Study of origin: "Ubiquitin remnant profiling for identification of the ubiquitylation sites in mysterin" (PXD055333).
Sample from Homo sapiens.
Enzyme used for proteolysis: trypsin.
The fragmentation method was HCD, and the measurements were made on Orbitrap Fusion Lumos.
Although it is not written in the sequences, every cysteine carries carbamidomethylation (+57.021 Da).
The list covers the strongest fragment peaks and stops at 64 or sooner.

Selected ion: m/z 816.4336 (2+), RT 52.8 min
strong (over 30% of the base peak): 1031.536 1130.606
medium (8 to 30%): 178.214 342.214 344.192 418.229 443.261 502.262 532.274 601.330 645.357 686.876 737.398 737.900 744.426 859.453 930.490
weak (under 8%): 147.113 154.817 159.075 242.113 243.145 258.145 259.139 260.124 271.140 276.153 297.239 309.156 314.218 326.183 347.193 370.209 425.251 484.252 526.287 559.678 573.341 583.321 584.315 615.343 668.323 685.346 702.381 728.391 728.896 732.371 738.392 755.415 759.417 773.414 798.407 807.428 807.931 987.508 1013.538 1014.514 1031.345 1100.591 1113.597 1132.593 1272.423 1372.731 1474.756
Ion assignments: 147.113 (y1 +K), 276.153 (y2 +E), 347.193 (y3 +A), 418.229 (y4 +A), 532.274 (y5 +N), 645.357 (y6 +I), 744.426 (y7 +V), 859.453 (y8 +D), 930.490 (y9 +A), 1031.536 (y10 +T), 1130.606 (y11 +V), 686.876 (y12 2+ +K[+114.0429]), 737.398 (y13 2+ +T), 159.075 (b2 +SA), 260.124 (b3 +T), 502.262 (b4 +K[+114.0429]), 601.330 (b5 +V), 702.381 (b6 +T), 773.414 (b7 +A), 987.508 (b9 +DV), 1100.591 (b10 +I), 258.145 (y2-H2O), 1014.514 (y10-NH3), 728.391 (y13-H2O 2+), 242.113 (b3-H2O), 484.252 (b4-H2O), 583.321 (b5-H2O), 685.346 (b6-NH3), 807.428 (prec-H2O 2+), 314.218 (internal K[+114.0429]V-CO), 326.183 (internal TK[+114.0429]-H2O), 342.214 (internal K[+114.0429]V), 344.192 (internal TK[+114.0429]), 370.209 (internal INAA), 425.251 (internal TK[+114.0429]V-H2O), 443.261 (internal TK[+114.0429]V), 728.896 (y13-H2O 2+ isotope), 737.900 (y13 2+ isotope), 807.931 (prec-H2O 2+ isotope)
Likeliest peptide: SATK[+114.0429]VTADVINAAEK
How sure: firm, 99%
Formula: C68H118N20O26
Calculated monoisotopic mass: 1630.8526 Da
Error: +0.0 ppm
Explained intensity: 83%
Source protein: D-3-phosphoglycerate dehydrogenase (PHGDH, O43175)
Protein's organism: Homo sapiens
Observed mass: 1630.853 Da